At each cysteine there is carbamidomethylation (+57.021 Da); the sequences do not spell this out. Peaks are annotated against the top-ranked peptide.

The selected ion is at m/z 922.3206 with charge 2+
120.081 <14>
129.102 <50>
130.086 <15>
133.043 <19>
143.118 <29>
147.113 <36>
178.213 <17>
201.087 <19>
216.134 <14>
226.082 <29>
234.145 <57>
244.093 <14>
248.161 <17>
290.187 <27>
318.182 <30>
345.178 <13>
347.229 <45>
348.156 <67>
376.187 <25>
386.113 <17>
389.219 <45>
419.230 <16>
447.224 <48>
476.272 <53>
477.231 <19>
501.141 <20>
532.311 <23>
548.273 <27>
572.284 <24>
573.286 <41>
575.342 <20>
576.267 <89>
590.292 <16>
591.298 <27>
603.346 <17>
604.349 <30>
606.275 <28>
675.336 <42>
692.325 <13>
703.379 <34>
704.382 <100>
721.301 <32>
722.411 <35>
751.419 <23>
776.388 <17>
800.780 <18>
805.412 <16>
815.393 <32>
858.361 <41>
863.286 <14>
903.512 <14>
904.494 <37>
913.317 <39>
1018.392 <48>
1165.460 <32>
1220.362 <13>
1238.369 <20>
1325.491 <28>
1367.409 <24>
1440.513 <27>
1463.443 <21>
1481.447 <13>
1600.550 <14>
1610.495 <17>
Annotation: 147.113 y1 +K; 234.145 y2 +S; 477.231 y4 +NE; 606.275 y5 +E; 721.301 y6 +D; 858.361 y7 +H; 1018.392 y8 +C; 1165.460 y9 +F; 1325.491 y10 +C; 1440.513 y11 +D; 1600.550 y12 +C; 800.780 y12(2+); 244.093 b2 +EN; 1238.369 b9; 1367.409 b10 +E; 1481.447 b11 +N; 1610.495 b12 +E; 129.102 y1-H2O; 130.086 y1-NH3; 216.134 y2-H2O; 345.178 y3-H2O; 226.082 b2-H2O; 386.113 b3-H2O; 501.141 b4-H2O; 1220.362 b9-H2O; 1463.443 b11-H2O; 913.317 prec-H2O(2+); 120.081 immonium F; 133.043 immonium C(cam)
Likeliest peptide: ENCDCFCHDENESK, probability 0.99
PTMs: only the fixed ones | Molecular formula: C70H102N22O31S3 | Measured neutral mass: 1842.627 Da

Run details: Organism(s): Borreliella burgdorferi. Sample details: run type: fraction series; strain: B31-5A4; extract: total proteome, high pH reversed-phase fractionation; fraction: fraction 7.